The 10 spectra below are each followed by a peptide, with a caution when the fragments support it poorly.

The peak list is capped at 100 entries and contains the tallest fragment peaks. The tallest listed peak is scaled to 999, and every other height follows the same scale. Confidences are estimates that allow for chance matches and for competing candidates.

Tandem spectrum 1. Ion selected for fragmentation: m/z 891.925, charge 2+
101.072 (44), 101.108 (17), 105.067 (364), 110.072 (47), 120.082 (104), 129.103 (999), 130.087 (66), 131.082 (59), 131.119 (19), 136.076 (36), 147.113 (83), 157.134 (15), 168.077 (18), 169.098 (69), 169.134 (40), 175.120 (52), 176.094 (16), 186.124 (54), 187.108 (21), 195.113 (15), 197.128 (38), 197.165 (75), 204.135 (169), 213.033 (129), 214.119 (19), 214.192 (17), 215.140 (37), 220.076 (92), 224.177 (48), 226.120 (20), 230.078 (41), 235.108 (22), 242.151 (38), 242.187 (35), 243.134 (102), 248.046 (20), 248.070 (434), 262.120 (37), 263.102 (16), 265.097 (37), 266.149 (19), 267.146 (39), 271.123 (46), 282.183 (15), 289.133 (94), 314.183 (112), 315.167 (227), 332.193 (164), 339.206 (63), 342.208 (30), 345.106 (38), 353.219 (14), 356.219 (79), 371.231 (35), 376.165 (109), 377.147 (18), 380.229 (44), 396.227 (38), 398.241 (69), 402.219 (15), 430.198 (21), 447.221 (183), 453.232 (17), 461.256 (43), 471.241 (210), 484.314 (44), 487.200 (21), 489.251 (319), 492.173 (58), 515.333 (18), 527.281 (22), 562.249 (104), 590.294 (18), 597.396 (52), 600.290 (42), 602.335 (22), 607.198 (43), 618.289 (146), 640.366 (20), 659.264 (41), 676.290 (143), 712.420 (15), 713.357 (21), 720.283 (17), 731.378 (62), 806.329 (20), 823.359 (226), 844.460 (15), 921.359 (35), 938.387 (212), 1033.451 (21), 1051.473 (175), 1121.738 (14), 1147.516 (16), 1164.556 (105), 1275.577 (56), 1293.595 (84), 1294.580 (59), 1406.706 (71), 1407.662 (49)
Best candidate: SC(cam)KLELLDFNDDQGK with an M+1 precursor (prob. 0.99)
Source protein: threonine--tRNA ligase (NCU02380, V5IKE8) | Taxon: Neurospora crassa
Ion assignments:
| m/z | ion |
|---|---|
| 101.07 | Q immonium |
| 101.11 | K immonium |
| 120.08 | F immonium |
| 129.10 | y1-H2O |
| 130.09 | y1-NH3 |
| 147.11 | y1 |
| 186.12 | y2-H2O |
| 187.11 | y2-NH3 |
| 204.14 | y2 |
| 214.19 | int KL-CO |
| 215.14 | int LE-CO |
| 220.08 | a2 |
| 230.08 | int ND |
| 235.11 | int DF-CO |
| 242.19 | int KL |
| 243.13 | int LE |
| 248.07 | b2 |
| 262.12 | int FN |
| 263.10 | int DF |
| 289.13 | int C(cam)K |
| 314.18 | y3-H2O |
| 315.17 | y3-NH3 |
| 332.19 | y3 |
| 345.11 | int NDD |
| 353.22 | int KLE-H2O |
| 356.22 | int LEL |
| 371.23 | int KLE |
| 376.17 | b3 |
| 377.15 | int DFN |
| 402.22 | int C(cam)KL |
| 430.20 | y4-NH3 |
| 447.22 | y4 |
| 461.26 | a4 |
| 471.24 | b4-H2O |
| 484.31 | int KLEL |
| 489.25 | b4 |
| 492.17 | int DFND |
| 562.25 | y5 |
| 590.29 | a5 |
| 618.29 | b5 |
| 659.26 | y6-NH3 |
| 676.29 | y6 |
| 731.38 | b6 |
| 806.33 | y7-NH3 |
| 823.36 | y7 |
| 844.46 | b7 |
| 921.36 | y8-NH3 |
| 938.39 | y8 |
| 1033.45 | y9-H2O |
| 1051.47 | y9 |
| 1164.56 | y10 |
| 1275.58 | y11-H2O |
| 1293.60 | y11 |

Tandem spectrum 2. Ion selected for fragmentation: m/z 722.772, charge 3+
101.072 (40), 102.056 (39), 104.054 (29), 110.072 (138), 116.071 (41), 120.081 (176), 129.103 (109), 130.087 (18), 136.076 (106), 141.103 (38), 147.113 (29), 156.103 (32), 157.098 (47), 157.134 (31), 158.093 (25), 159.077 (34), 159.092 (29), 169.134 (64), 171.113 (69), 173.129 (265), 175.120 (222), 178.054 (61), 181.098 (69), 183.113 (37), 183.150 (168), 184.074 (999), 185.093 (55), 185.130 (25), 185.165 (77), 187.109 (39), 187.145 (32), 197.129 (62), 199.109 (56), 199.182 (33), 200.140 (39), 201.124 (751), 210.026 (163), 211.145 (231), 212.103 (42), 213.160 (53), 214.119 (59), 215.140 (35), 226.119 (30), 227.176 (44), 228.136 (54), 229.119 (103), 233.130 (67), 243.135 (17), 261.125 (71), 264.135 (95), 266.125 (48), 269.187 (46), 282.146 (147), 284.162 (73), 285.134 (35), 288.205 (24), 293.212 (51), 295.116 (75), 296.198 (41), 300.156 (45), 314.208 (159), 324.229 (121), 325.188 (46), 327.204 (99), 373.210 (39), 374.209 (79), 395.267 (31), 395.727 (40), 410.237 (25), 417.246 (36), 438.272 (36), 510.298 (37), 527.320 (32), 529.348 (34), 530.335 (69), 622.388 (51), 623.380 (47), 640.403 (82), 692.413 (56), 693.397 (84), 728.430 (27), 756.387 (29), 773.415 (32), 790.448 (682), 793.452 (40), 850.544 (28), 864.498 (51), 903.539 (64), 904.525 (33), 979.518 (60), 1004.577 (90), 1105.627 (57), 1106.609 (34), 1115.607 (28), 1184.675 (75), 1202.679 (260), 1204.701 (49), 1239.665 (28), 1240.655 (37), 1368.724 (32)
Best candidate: SLLVNLPILPTTLPYLLER with an M+1 precursor (prob. 0.99)
Source protein: Nuclear condensin complex subunit 3 (NCU06216, Q7SBA7) | Taxon: Neurospora crassa
Ion assignments:
| m/z | ion |
|---|---|
| 102.06 | E immonium |
| 136.08 | Y immonium |
| 158.09 | y1-NH3 |
| 173.13 | a2 |
| 175.12 | y1 |
| 183.11 | b2-H2O |
| 201.12 | b2 |
| 282.15 | int PTT-H2O |
| 296.20 | b3-H2O |
| 300.16 | int PTT |
| 314.21 | b3 |
| 324.23 | int LPI |
| 325.19 | int NLP |
| 327.20 | int LVN |
| 374.21 | int LPY |
| 395.27 | b4-H2O |
| 395.73 | y6^2+ |
| 417.25 | y3 |
| 438.27 | int NLPI |
| 510.30 | b5-NH3 |
| 527.32 | b5 |
| 530.34 | y4 |
| 622.39 | b6-H2O |
| 623.38 | b6-NH3 |
| 640.40 | b6 |
| 693.40 | y5 |
| 773.42 | y6-NH3 |
| 790.45 | y6 |
| 850.54 | b8 |
| 903.54 | y7 |
| 1004.58 | y8 |
| 1105.63 | y9 |
| 1184.68 | y10-H2O |
| 1202.68 | y10 |

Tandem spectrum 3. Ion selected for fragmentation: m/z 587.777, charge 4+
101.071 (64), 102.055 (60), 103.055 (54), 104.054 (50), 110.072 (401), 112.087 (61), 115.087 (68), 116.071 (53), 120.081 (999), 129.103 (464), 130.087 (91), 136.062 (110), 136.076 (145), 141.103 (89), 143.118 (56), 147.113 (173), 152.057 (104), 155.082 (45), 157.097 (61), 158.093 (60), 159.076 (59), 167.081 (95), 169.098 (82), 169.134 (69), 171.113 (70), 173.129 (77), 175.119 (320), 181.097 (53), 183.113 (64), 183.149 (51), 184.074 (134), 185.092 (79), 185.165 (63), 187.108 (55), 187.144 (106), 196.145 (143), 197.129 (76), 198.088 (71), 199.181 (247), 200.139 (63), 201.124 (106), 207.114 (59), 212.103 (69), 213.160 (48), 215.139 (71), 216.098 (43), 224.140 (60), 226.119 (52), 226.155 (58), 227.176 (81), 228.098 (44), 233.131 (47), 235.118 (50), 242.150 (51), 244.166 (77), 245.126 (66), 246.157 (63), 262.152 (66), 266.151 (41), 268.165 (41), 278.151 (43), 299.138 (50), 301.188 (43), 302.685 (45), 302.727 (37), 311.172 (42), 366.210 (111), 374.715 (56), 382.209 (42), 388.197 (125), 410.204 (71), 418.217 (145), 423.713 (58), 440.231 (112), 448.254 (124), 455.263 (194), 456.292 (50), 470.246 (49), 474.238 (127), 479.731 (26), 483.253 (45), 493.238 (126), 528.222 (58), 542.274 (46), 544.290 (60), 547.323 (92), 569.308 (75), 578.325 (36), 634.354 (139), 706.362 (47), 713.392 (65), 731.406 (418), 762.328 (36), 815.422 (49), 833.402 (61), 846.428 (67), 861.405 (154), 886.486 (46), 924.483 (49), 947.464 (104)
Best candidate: SAS(ph)YHPHVPPTNTFPSVSVSR with an M+1 precursor (prob. 0.70); or S(ph)ASYHPHVPPTNTFPSVSVSR with an M+1 precursor (prob. 0.25)
The doubt is over which residue is modified.
Source protein: Uncharacterized protein (NCU09693, V5IL77) | Taxon: Neurospora crassa
Ion assignments (best match):
| m/z | ion |
|---|---|
| 110.07 | H immonium |
| 112.09 | R-NH3 immonium |
| 120.08 | F immonium |
| 136.08 | Y immonium |
| 158.09 | y1-NH3 |
| 159.08 | b2 |
| 175.12 | y1 |
| 228.10 | b3-H3PO4 |
| 245.13 | y2-NH3 |
| 262.15 | y2 |
| 366.21 | y7^2+ |
| 410.20 | int PPTN |
| 448.25 | y4 |
| 479.73 | b9-H3PO4^2+ |
| 528.22 | b5-H3PO4 |
| 547.32 | y5 |
| 634.35 | y6 |
| 713.39 | y7-H2O |
| 731.41 | y7 |
| 762.33 | b7-H3PO4 |
| 861.41 | b8-H3PO4 |

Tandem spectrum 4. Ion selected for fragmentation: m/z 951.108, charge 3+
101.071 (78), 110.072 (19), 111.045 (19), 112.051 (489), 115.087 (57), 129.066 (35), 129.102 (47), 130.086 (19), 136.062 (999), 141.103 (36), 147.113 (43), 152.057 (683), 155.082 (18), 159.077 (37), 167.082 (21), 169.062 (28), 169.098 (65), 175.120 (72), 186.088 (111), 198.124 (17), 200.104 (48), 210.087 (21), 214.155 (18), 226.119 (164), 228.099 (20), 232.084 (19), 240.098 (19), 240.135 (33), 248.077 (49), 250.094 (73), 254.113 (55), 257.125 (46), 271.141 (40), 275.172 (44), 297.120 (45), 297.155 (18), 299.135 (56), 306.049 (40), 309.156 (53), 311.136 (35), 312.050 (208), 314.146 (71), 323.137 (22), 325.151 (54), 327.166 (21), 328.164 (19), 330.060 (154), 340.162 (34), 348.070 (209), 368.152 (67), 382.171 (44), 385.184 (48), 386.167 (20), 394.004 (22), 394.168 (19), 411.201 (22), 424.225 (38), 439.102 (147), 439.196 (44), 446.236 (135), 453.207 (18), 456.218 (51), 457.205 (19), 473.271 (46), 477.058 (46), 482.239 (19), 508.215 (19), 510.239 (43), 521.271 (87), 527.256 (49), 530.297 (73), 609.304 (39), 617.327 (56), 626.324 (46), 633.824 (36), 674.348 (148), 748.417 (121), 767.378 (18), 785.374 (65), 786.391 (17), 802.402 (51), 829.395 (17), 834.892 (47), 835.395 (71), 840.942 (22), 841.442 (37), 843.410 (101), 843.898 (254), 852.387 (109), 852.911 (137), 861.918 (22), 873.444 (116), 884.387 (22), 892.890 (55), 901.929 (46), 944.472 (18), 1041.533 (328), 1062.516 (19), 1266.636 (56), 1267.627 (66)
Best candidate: GQQAAAVSASASASGSAT(ph)PQPAAQGSGPTGAK with an M+2 precursor (prob. 0.60); or GQQAAAVSASASAS(ph)GSATPQPAAQGSGPTGAK with an M+2 precursor (prob. 0.10); or GQQAAAVSAS(ph)ASASGSATPQPAAQGSGPTGAK with an M+2 precursor (prob. 0.10); or GQQAAAVSASASASGS(ph)ATPQPAAQGSGPTGAK with an M+2 precursor (prob. 0.10)
The doubt is over which residue is modified.
Source protein: DnaJ domain-containing protein (NCU02490, Q7SG74) | Taxon: Neurospora crassa
Ion assignments (best match):
| m/z | ion |
|---|---|
| 101.07 | Q immonium |
| 129.10 | y1-H2O |
| 130.09 | y1-NH3 |
| 147.11 | y1 |
| 169.06 | b2-NH3 |
| 186.09 | b2 |
| 240.14 | int PAA |
| 257.13 | int AQG |
| 271.14 | int QAA |
| 275.17 | y3 |
| 297.12 | b3-NH3 |
| 297.16 | int QPA |
| 299.14 | int GSGP |
| 314.15 | b3 |
| 327.17 | int PTGA |
| 328.16 | int QQA |
| 368.15 | b4-NH3 |
| 385.18 | b4 |
| 439.20 | b5-NH3 |
| 456.22 | b5 |
| 473.27 | y5 |
| 510.24 | b6-NH3 |
| 521.27 | y12^2+ |
| 527.26 | b6 |
| 530.30 | y6 |
| 609.30 | b7-NH3 |
| 617.33 | y7 |
| 626.32 | b7 |
| 633.82 | y14^2+ |
| 674.35 | y8 |
| 767.38 | b9-NH3 |
| 785.37 | y9-NH3 |
| 802.40 | y9 |
| 861.92 | y20-H3PO4^2+ |
| 873.44 | y10 |
| 944.47 | y11 |
| 1041.53 | y12 |
| 1266.64 | y14 |

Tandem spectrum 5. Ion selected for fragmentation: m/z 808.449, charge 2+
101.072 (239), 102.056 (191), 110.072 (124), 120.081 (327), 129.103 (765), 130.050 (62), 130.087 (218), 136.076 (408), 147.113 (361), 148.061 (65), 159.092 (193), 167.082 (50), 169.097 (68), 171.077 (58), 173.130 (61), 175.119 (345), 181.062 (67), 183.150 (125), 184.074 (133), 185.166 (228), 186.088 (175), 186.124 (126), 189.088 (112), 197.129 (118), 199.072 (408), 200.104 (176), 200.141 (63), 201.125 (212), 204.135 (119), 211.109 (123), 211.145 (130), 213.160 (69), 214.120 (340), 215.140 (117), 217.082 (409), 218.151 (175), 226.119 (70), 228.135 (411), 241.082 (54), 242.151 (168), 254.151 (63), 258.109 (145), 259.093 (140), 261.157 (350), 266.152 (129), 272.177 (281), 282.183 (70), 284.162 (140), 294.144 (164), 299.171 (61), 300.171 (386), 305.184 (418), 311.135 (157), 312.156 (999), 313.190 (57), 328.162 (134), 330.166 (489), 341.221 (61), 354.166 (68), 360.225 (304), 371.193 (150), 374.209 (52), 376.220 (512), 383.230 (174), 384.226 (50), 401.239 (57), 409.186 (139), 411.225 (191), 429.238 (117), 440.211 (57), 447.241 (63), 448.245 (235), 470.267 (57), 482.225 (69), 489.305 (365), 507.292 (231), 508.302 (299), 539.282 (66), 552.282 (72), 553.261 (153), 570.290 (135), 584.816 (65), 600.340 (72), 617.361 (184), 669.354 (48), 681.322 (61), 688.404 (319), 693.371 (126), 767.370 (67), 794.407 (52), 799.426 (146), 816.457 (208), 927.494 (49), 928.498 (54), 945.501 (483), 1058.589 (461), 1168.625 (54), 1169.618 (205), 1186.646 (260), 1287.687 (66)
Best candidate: ESIVQLEQAQIASAK with an M+1 precursor (prob. 0.90)
Source protein: Sorting nexin-41 (vsp-6, Q7SB54) | Taxon: Neurospora crassa
Ion assignments:
| m/z | ion |
|---|---|
| 101.07 | Q immonium |
| 102.06 | a1 |
| 129.10 | y1-H2O |
| 130.09 | y1-NH3 |
| 147.11 | y1 |
| 185.17 | int IV-CO |
| 189.09 | a2 |
| 199.07 | b2-H2O |
| 200.10 | int QA |
| 200.14 | y2-H2O |
| 201.13 | y2-NH3 |
| 213.16 | int IV |
| 217.08 | b2 |
| 218.15 | y2 |
| 228.14 | int VQ |
| 242.15 | int QL |
| 258.11 | int EQ |
| 305.18 | y3 |
| 312.16 | b3-H2O |
| 313.19 | int AQI |
| 328.16 | int QAQ |
| 330.17 | b3 |
| 341.22 | int IVQ |
| 371.19 | int QLE |
| 376.22 | y4 |
| 384.23 | int AQIA |
| 401.24 | a4 |
| 411.23 | b4-H2O |
| 429.24 | b4 |
| 489.31 | y5 |
| 539.28 | b5-H2O |
| 584.82 | y11-H2O^2+ |
| 600.34 | y6-NH3 |
| 617.36 | y6 |
| 688.40 | y7 |
| 799.43 | b7 |
| 816.46 | y8 |
| 927.49 | b8 |
| 928.50 | b8 isotope |
| 945.50 | y9 |
| 1058.59 | y10 |
| 1168.63 | y11-H2O |
| 1169.62 | y11-NH3 |
| 1186.65 | y11 |

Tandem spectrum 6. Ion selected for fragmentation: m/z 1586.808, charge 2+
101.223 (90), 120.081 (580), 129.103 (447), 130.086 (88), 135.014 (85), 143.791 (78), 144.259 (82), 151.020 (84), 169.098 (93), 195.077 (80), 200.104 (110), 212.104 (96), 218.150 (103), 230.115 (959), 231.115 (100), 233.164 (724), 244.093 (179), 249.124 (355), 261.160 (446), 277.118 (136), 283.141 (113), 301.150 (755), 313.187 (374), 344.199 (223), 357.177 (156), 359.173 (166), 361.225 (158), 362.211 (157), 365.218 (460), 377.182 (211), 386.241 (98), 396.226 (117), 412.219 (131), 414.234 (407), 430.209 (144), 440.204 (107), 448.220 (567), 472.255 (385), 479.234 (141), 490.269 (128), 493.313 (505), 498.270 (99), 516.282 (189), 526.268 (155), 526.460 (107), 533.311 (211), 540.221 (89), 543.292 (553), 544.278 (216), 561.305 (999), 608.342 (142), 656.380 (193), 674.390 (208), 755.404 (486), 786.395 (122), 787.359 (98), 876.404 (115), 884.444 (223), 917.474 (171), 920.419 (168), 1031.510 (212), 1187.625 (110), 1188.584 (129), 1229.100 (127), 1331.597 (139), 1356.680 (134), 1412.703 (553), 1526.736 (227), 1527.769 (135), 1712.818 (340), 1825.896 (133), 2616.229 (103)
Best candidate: LFTQAINESQTILWN(deam)GPAGVFEFDKFAK (prob. 0.70); or LFTQAINESQTILWNGPAGVFEFDKFAK with an M+1 precursor (prob. 0.15)
The extra dalton could be deamidation or an isotope peak.
Source protein: Phosphoglycerate kinase (pgk-1, P38667) | Taxon: Neurospora crassa
Ion assignments (best match):
| m/z | ion |
|---|---|
| 120.08 | F immonium |
| 129.10 | y1-H2O |
| 130.09 | y1-NH3 |
| 169.10 | int PA |
| 200.10 | int QA |
| 212.10 | int TQ-H2O |
| 218.15 | y2 |
| 230.12 | int TQ |
| 231.12 | int FT-H2O |
| 233.16 | a2 |
| 244.09 | int NE |
| 249.12 | int FT |
| 261.16 | b2 |
| 277.12 | int FE |
| 283.14 | int GPAG |
| 301.15 | int TQA |
| 313.19 | int QAI |
| 344.20 | b3-H2O |
| 357.18 | int INE |
| 359.17 | int FTQ-H2O |
| 362.21 | b3 |
| 365.22 | y3 |
| 377.18 | int FTQ |
| 414.23 | int TQAI |
| 448.22 | int FTQA |
| 472.26 | b4-H2O |
| 490.27 | b4 |
| 493.31 | y4 |
| 533.31 | a5 |
| 543.29 | b5-H2O |
| 544.28 | b5-NH3 |
| 561.31 | b5 |
| 608.34 | y5 |
| 656.38 | b6-H2O |
| 674.39 | b6 |
| 755.40 | y6 |
| 884.44 | y7 |
| 917.47 | b8 |
| 1031.51 | y8 |
| 1187.63 | y10 |
| 1412.70 | y13 |
| 1527.77 | y14 |

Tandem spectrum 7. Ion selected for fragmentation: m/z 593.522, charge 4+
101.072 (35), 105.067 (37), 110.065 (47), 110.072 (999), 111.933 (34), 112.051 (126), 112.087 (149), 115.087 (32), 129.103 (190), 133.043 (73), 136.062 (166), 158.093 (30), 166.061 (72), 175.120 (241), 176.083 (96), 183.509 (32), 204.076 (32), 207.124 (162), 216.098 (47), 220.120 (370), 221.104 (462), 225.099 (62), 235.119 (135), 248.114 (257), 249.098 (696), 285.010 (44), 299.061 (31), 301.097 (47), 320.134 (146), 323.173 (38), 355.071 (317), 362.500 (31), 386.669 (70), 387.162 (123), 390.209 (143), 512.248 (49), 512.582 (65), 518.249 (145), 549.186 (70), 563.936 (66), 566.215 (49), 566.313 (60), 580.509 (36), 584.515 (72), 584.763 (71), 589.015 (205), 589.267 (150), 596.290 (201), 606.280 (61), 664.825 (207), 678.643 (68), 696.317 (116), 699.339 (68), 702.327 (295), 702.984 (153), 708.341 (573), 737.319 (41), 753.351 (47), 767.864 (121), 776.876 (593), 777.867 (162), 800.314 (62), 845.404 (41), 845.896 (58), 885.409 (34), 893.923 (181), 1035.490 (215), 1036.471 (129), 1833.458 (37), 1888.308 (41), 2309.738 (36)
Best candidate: QHASC(cam)PHHSHRPGQFSETNR with an M+1 precursor (prob. 0.99)
Source protein: mRNA processing protein (NCU00395, Q7RYR5) | Taxon: Neurospora crassa
Ion assignments:
| m/z | ion |
|---|---|
| 101.07 | a1 |
| 110.07 | H immonium |
| 112.09 | R-NH3 immonium |
| 133.04 | C(cam) immonium |
| 158.09 | y1-NH3 |
| 175.12 | y1 |
| 207.12 | int PH-CO |
| 216.10 | int TN |
| 225.10 | int HS |
| 235.12 | int PH |
| 248.11 | b2-H2O |
| 249.10 | b2-NH3 |
| 320.13 | b3-NH3 |
| 390.21 | y3 |
| 518.25 | y9^2+ |
| 563.94 | y14^3+ |
| 566.22 | b5-H2O |
| 589.02 | precursor-NH3^4+ |
| 589.27 | y5-NH3 |
| 596.29 | y10^2+ |
| 606.28 | y5 |
| 664.83 | y11^2+ |
| 678.64 | y17^3+ |
| 699.34 | y12-H2O^2+ |
| 702.33 | y18^3+ |
| 708.34 | y12^2+ |
| 753.35 | y6 |
| 767.86 | y13-H2O^2+ |
| 776.88 | y13^2+ |
| 800.31 | b7-H2O |
| 845.40 | y14^2+ |
| 885.41 | y15-NH3^2+ |
| 893.92 | y15^2+ |
| 1035.49 | y9 |

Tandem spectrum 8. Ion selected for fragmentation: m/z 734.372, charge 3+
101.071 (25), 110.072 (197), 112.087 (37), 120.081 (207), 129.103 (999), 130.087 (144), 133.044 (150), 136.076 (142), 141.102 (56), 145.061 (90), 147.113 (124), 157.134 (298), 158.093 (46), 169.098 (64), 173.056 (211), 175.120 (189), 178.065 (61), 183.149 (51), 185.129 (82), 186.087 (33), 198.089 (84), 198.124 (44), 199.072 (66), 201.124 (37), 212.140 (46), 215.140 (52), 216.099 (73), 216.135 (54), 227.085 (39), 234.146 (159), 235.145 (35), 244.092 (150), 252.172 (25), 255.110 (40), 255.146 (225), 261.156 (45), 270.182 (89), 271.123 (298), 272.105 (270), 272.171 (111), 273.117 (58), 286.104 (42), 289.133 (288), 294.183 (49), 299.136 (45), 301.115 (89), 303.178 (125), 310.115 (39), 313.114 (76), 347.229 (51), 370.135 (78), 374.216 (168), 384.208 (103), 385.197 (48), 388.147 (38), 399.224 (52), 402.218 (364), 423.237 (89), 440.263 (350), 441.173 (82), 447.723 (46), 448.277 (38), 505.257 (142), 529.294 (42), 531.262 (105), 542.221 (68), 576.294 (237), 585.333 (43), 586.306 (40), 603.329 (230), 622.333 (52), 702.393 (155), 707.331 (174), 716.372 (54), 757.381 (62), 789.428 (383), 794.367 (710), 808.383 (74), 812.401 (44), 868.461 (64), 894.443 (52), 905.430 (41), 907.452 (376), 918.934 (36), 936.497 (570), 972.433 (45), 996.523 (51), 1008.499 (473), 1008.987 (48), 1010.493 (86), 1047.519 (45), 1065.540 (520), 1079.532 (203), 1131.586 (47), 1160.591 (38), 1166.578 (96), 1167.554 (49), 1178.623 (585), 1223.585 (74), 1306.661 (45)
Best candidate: AIMGRPLEQYFHGDHTLSK with an M+1 precursor (prob. 0.99)
Source protein: Chitin synthase 1 (chs-1, P29070) | Taxon: Neurospora crassa
Ion assignments:
| m/z | ion |
|---|---|
| 101.07 | Q immonium |
| 110.07 | H immonium |
| 112.09 | R-NH3 immonium |
| 120.08 | F immonium |
| 129.10 | y1-H2O |
| 130.09 | y1-NH3 |
| 136.08 | Y immonium |
| 147.11 | y1 |
| 157.13 | a2 |
| 185.13 | b2 |
| 216.14 | y2-H2O |
| 234.15 | y2 |
| 347.23 | y3 |
| 447.72 | y8^2+ |
| 448.28 | y4 |
| 529.29 | b5 |
| 585.33 | y5 |
| 757.38 | y7 |
| 808.38 | b14^2+ |
| 868.46 | b8 |
| 894.44 | y8 |
| 918.93 | b16-NH3^2+ |
| 996.52 | b9 |
| 1008.50 | y17^2+ |
| 1306.66 | b11 |

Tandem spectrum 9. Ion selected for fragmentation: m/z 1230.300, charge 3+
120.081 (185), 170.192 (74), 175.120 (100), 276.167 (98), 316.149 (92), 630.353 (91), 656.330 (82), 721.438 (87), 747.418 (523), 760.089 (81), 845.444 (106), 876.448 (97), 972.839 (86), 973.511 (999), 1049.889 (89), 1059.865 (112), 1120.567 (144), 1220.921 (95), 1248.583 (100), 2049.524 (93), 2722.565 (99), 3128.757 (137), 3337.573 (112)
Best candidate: LFQQLSQVYETVDLEFVESLAQFPEPFQVTR with an M+1 precursor (prob. 0.85)
Source protein: Eukaryotic translation initiation factor 3 subunit A (eif3a, Q7RWT1) | Taxon: Neurospora crassa
Ion assignments:
| m/z | ion |
|---|---|
| 120.08 | F immonium |
| 175.12 | y1 |
| 276.17 | y2 |
| 316.15 | int TVD |
| 630.35 | b5 |
| 747.42 | y6 |
| 845.44 | b7 |
| 876.45 | y7 |
| 973.51 | y8 |
| 1120.57 | y9 |

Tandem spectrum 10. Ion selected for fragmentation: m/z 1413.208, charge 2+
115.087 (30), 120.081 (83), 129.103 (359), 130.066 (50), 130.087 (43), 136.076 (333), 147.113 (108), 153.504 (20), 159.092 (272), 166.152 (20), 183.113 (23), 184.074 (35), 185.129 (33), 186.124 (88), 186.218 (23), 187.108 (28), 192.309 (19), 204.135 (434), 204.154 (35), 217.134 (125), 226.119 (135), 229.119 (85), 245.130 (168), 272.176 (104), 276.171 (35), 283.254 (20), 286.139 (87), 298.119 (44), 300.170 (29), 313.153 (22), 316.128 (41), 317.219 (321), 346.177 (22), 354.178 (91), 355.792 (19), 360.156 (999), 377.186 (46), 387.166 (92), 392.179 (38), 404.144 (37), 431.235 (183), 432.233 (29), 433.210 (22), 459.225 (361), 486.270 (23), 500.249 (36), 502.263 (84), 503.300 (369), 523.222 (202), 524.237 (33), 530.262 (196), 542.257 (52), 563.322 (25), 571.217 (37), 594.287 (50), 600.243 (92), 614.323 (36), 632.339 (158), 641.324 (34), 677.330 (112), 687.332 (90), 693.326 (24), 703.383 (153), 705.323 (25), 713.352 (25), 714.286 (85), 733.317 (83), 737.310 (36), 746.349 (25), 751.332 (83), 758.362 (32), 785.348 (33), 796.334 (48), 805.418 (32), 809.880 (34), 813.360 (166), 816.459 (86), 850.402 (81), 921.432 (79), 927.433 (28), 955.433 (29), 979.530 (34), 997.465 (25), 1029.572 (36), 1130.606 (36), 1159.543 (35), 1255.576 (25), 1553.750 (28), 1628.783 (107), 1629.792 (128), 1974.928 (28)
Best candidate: LDYPFDVAFKPQQMDNVLAEWLGK with an M+1 precursor (prob. 0.35); or LDYPFDVAFKPQQ(deam)MDNVLAEWLGK (prob. 0.30); or LDYPFDVAFKPQ(deam)QMDNVLAEWLGK (prob. 0.30)
The extra dalton could be deamidation or an isotope peak.
Source protein: 2,3-bisphosphoglycerate-independent phosphoglycerate mutase (emp-6, Q7S5B2) | Taxon: Neurospora crassa
Ion assignments (best match):
| m/z | ion |
|---|---|
| 120.08 | F immonium |
| 129.10 | y1-H2O |
| 130.09 | y1-NH3 |
| 136.08 | Y immonium |
| 147.11 | y1 |
| 159.09 | W immonium |
| 186.12 | y2-H2O |
| 187.11 | y2-NH3 |
| 204.14 | y2 |
| 229.12 | b2 |
| 286.14 | int DVA |
| 317.22 | y3 |
| 354.18 | int PQQ |
| 360.16 | int PFD |
| 387.17 | int AEW |
| 392.18 | b3 |
| 433.21 | int FDVA |
| 459.23 | int PFDV |
| 486.27 | y4-NH3 |
| 500.25 | int LAEW |
| 503.30 | y4 |
| 523.22 | int DYPF |
| 530.26 | int PFDVA |
| 600.24 | int PQQMD |
| 614.32 | y5-H2O |
| 632.34 | y5 |
| 677.33 | int PFDVAF |
| 703.38 | y6 |
| 714.29 | int PQQMDN |
| 733.32 | b6-H2O |
| 751.33 | b6 |
| 816.46 | y7 |
| 850.40 | b7 |
| 921.43 | b8 |
| 955.43 | b16^2+ |
| 1029.57 | y9 |
| 1628.78 | y14 |
| 1629.79 | y14 isotope |

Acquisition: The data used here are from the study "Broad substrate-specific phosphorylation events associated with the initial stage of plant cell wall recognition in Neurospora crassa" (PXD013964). Organism(s): Neurospora crassa. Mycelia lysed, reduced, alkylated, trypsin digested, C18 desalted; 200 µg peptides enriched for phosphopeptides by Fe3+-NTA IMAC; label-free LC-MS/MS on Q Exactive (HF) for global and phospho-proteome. Enzymatic digestion was performed using trypsin.